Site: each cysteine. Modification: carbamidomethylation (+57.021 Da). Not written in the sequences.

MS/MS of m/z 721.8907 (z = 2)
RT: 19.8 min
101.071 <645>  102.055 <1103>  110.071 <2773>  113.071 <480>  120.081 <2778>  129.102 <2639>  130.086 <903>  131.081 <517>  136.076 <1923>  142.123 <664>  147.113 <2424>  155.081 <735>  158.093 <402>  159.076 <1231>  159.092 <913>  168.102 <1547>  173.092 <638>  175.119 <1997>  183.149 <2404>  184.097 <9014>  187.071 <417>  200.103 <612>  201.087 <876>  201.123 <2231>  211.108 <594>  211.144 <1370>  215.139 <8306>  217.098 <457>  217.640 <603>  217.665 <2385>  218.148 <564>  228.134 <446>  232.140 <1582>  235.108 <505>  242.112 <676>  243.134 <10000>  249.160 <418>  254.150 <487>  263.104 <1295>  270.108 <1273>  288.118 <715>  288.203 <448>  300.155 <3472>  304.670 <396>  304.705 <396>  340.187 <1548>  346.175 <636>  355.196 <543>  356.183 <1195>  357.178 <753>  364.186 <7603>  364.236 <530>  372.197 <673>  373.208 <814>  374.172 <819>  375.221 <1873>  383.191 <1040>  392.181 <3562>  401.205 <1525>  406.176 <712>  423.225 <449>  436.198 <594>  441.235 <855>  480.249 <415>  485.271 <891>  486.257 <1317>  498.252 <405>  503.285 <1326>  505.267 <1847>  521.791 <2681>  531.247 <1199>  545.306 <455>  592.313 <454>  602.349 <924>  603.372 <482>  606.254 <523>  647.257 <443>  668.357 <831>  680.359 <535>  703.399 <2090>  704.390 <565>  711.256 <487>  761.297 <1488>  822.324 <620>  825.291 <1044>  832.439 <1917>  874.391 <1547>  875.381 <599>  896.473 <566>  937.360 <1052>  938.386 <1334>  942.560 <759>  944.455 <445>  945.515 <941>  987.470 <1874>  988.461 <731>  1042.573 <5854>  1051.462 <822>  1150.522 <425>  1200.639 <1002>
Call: IEGTPLETVQK(+100.02)K
Confidence: 99%
Formula: C63H107N15O23
Theoretical neutral mass: 1441.7664 Da
Explained intensity: 42%
Backbone bonds with an ion: 10 of 11
Species: Mus musculus
Residues whose order the peaks leave open: I1-E2
Assignments:
imm(Q): 101.071
imm(E): 102.055
y1-H2O: 129.102
y1-NH3: 130.086
y1: 147.113
a2: 215.139
b2: 243.134
internal-EGT-H2O: 270.108
internal-EGT: 288.118
b3: 300.155
internal-PLE: 340.187
a4: 373.208
y2: 375.221
b4-H2O: 383.191
b4: 401.205
internal-TPLE: 441.235
b5-H2O: 480.249
y3-H2O: 485.271
y3-NH3: 486.257
b5: 498.252
y3: 503.285
y8^2: 521.791
y10-NH3^2: 592.313
y4: 602.349
internal-PLETVQ: 668.357
y5: 703.399
y6: 832.439
y7: 945.515
y8: 1042.573
y10: 1200.639

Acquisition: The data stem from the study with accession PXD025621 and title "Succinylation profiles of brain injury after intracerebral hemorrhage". Sample species: Mus musculus. Conditions of this sample: strain: C57BL/6; material: brain tissue; treatment: sham (saline injection); time: 3 days after surgery; extract: succinyllysine-enriched peptides. Proteins were proteolysed with trypsin. Precursors were fragmented using HCD; instrument: Q Exactive HF.